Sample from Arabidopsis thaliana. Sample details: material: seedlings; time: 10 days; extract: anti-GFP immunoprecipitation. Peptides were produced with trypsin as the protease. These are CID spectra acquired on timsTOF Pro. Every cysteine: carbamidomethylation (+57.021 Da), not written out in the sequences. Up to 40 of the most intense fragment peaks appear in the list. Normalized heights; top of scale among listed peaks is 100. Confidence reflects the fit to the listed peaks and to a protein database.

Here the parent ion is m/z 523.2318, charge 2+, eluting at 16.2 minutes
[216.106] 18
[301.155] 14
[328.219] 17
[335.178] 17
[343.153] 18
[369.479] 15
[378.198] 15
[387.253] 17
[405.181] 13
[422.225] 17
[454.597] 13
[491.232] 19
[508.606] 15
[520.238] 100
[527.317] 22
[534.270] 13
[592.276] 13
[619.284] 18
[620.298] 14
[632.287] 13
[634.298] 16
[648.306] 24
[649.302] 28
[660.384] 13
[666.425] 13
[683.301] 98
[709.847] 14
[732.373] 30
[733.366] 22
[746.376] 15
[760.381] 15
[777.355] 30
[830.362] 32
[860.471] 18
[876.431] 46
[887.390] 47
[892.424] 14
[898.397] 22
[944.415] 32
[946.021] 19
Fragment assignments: y4 (520.238); y5 (683.301); y6 (830.362); y7 (887.390); y8 (944.415)
Leading candidate: TGGFYACNR (confidence 99%)
Molecular formula: C44H64N14O14S; Monoisotopic mass: 1044.4447 Da; Precursor mass error: +4.1 ppm; Intensity explained: 33%; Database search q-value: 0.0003